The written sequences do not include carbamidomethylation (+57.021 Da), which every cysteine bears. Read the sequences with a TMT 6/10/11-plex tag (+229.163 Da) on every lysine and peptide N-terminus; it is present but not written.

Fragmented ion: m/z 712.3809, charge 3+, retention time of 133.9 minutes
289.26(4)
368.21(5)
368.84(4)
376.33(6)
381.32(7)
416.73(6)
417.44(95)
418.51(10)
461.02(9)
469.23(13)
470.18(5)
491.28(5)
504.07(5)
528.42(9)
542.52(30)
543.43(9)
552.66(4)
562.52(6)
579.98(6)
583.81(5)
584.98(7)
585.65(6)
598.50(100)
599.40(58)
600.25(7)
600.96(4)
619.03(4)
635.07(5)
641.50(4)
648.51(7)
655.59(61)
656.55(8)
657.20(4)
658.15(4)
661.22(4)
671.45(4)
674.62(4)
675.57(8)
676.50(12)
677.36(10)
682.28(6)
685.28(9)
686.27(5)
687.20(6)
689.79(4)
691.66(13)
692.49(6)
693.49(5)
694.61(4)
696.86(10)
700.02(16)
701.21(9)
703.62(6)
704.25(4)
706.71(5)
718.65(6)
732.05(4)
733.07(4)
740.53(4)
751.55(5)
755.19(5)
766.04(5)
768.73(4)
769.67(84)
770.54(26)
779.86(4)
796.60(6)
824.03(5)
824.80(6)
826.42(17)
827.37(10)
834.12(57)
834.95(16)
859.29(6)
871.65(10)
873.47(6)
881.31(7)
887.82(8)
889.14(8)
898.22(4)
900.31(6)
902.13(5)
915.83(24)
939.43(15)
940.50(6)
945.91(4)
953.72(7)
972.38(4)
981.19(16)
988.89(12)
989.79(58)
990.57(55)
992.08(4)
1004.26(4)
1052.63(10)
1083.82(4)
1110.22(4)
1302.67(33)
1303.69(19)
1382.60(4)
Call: MKDSYLILDEYMR
Match confidence: 99%
PTMs: only the fixed ones
Formula: C90[13C]8H157N19[15N]2O27S2
Calculated mass: 2134.1208 Da
Precursor mass error: +0.0 ppm
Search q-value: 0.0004
Peaks accounted for: 598.50 = y4 or b6++ | 417.44 = b3++ | 769.67 = b9++ | 655.59 = b7++ | 834.12 = b10++ | 1302.67 = y10 | 542.52 = b5++ | 915.83 = b11++ | 1303.69 = y10 iso1 | 826.42 = y6 | 981.19 = b12++ | 939.43 = y7 | 469.23 = y3 | 1052.63 = y8 | 827.37 = y6 iso1 | 461.02 = b4++ | 887.82 = y12++ | 940.50 = y7 iso1 | 718.65 = b2

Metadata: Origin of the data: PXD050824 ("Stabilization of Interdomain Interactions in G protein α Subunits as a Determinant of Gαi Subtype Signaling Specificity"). Derived from Homo sapiens. Peptides were produced with trypsin as the protease. The fragmentation method was CID, and the measurements were made on Orbitrap Fusion. MS2 resolution: low (0.5 m/z tolerance).